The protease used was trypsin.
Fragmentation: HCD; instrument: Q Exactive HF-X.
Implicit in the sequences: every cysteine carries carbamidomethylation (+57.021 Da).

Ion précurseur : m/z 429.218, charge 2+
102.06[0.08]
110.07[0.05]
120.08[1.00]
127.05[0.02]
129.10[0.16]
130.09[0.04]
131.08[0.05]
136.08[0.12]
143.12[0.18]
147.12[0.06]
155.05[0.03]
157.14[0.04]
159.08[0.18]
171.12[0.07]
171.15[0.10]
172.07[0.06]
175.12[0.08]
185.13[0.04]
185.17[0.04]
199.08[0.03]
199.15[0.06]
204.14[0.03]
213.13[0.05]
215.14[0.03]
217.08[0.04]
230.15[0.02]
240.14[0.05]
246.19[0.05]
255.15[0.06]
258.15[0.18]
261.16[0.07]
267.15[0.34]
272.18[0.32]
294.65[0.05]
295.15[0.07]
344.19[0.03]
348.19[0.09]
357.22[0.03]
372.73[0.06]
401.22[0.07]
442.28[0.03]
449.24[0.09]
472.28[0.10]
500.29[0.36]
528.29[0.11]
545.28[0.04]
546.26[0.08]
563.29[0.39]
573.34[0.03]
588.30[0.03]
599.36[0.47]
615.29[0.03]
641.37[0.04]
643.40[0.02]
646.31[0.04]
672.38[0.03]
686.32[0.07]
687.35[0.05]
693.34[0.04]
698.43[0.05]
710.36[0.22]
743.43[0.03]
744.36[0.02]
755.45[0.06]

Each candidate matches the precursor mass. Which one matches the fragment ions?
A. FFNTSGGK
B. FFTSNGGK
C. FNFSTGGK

The peptide is FFNTSGGK (A). Counting the matched b and y ions gives 8 for A, 6 for B and 5 for C.

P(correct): 99%
Peak labels:
y1 147.12
y2 204.14
y3 261.16
y4 348.19
y5 449.24
y6 563.29
y7 710.36
b2 295.15
y1-H2O 129.10
y1-NH3 130.09
y6-H2O 545.28
y6-NH3 546.26
a2 267.15
immonium F 120.08
Probable co-eluting peptide: TGVVVEPR, 2+, precursor 428.75. Ions: b2 159.08, y1 175.12, b3 258.15, y2 272.18, b4 357.22, y3 401.22, y4 500.29, y5 599.36, y6 698.43, y7 755.45